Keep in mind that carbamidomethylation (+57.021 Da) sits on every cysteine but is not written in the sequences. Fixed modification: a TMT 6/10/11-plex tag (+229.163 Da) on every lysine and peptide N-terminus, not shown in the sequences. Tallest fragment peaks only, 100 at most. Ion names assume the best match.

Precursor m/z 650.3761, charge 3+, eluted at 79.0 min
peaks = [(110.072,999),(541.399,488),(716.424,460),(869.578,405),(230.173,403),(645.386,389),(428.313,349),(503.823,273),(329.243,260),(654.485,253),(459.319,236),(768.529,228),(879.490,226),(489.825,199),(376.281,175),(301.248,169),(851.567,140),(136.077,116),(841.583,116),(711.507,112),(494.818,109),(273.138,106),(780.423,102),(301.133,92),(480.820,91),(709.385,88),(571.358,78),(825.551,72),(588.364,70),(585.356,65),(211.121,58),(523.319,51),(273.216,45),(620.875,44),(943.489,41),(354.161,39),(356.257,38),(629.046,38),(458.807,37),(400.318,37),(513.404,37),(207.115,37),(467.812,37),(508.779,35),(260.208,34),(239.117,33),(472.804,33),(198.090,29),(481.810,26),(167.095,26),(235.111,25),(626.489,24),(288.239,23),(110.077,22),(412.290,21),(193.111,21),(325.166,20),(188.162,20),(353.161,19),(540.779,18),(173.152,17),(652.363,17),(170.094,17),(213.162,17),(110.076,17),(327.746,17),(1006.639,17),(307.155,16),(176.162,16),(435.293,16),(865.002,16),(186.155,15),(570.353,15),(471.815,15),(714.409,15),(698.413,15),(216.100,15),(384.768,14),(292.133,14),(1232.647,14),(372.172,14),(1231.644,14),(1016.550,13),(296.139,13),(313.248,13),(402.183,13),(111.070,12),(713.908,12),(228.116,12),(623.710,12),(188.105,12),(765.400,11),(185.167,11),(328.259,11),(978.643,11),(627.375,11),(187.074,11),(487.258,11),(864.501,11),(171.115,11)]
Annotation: Imm-H = 110.072, Imm-Y = 136.077, int(IG) = 171.115, int(VL-CO) = 185.167, int(GE) = 187.074, int(GGT-H2O) = 198.090, int(YA-CO) = 207.115, int(TH-CO) = 211.121, int(VL) = 213.162, int(GGT) = 216.100, intact tag = 230.173, int(YA) = 235.111, int(TH) = 239.117, int(HY-CO) = 273.138, int(YAG) = 292.133, int(GTH) = 296.139, int(HY) = 301.133, a(1) = 301.248, b(1) = 329.243, int(GGTH) = 353.161, int(HYA) = 372.172, y(1) = 376.281, a(2) = 400.318, int(THY) = 402.183, b(2) = 428.313, y(2)-CH4SO = 459.319, b(8)-H2O 2+ = 494.818, b(8) 2+ = 503.823, y(7)-CH4SO 2+ = 508.779, a(3) = 513.404, y(2) = 523.319, y(7) 2+ = 540.779, b(3) = 541.399, b(9) 2+ = 585.356, y(3)-CH4SO = 588.364, b(10) 2+ = 620.875, a(4) = 626.489, precursor-CH4SO 3+ = 629.046, y(4)-CH4SO = 645.386, y(3) = 652.363, b(4) = 654.485, y(4) = 709.385, b(5) = 711.507, b(12) 2+ = 713.908, b(12) 2+ 13C = 714.409, y(5)-CH4SO = 716.424, b(6) = 768.529, y(5) = 780.423, a(7) = 841.583, b(7)-H2O = 851.567, b(7) = 869.578, y(6)-CH4SO = 879.490, y(6) = 943.489, a(8) = 978.643, b(8) = 1006.639, y(7)-CH4SO = 1016.550, y(10)-CH4SO = 1231.644, y(10)-CH4SO 13C = 1232.647
Best match: VVLIGGTHYAGEM[+15.9949]K (confidence 0.99)
Mods: oxidation on M13
Calculated mass: 1948.0858 Da
Mass error: +10.6 ppm
Share of listed intensity explained: 86%
Cleavages seen: 13 of 13
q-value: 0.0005
Protein: Phosphoenolpyruvate carboxykinase (ATP) (pckA, B8FZX0)
Observed mass: 1948.106 Da

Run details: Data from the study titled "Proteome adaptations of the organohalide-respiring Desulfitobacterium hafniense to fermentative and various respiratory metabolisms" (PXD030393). Organism(s): Desulfitobacterium hafniense DCB-2. Sample details: strain: DCB-2; material: cells; extract: OFF-Gel peptide fraction; fraction: 09. Proteolysis was carried out with trypsin. MS instrument: Orbitrap Fusion Lumos | fragmentation: HCD.